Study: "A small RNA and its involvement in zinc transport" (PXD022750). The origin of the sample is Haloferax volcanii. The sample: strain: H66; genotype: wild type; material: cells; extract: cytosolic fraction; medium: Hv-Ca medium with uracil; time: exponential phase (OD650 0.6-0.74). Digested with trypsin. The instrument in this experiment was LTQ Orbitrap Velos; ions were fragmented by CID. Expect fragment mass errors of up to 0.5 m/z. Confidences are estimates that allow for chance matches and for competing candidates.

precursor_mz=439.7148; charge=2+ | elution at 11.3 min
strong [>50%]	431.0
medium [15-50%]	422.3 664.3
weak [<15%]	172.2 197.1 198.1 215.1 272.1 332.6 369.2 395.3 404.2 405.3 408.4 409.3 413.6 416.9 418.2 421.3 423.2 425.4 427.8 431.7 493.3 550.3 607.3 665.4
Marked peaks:
m/z 550.3: y6
m/z 607.3: y7 +G
m/z 664.3: y8 +G
m/z 332.6: y8++
m/z 215.1: b2 +GR[Deamidated]
m/z 418.2: y4-H2O
m/z 198.1: b2-NH3
m/z 431.0: parent-H2O++
m/z 665.4: y8 M+1
Candidate: GR[Deamidated]GGGGGGFR [0.40] or something else [0.60]
Neutral mass: 877.415 Da